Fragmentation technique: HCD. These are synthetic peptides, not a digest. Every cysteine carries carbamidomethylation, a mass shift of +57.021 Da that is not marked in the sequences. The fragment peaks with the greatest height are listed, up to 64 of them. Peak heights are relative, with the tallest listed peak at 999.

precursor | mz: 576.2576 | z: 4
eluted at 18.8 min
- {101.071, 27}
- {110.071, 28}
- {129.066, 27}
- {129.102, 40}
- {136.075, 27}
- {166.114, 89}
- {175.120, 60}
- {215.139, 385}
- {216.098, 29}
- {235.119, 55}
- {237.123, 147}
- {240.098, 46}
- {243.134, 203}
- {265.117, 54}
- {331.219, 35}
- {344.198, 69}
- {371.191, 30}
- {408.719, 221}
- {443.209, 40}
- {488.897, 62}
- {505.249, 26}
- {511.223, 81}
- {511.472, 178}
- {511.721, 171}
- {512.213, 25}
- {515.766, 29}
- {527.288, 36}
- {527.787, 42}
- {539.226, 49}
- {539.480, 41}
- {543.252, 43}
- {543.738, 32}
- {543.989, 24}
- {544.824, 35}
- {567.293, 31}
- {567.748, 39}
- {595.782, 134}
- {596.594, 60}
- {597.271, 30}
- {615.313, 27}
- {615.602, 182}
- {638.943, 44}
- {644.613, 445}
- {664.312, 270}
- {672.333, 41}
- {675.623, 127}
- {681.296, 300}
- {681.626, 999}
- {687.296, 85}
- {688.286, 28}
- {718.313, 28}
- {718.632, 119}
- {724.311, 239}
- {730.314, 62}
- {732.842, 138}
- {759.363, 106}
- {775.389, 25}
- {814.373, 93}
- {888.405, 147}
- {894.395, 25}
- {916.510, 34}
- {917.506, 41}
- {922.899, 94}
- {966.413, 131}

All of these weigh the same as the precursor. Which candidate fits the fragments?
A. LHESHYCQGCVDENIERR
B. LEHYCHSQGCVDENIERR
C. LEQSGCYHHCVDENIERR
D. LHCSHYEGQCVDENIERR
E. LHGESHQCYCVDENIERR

C

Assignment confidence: very high
Peak assignments:
imm(Q)	101.071
imm(H)	110.071
imm(Y)	136.075
y2 2+	166.114
y1	175.120
a2	215.139
QS internal	216.098
b2	243.134
y2	331.219
y5 2+	344.198
b3	371.191
y6 2+	408.719
y10 3+	443.209
y11 3+	488.897
y8 2+	515.766
y12 3+	543.252
y9 2+	595.782
y13 3+	596.594
y14 3+	615.602
y15 3+	644.613
y10 2+	664.312
y16 3+	687.296
y17 3+	730.314
y11 2+	732.842
y12 2+	814.373
y13 2+	894.395
y14 2+	922.899
y15 2+	966.413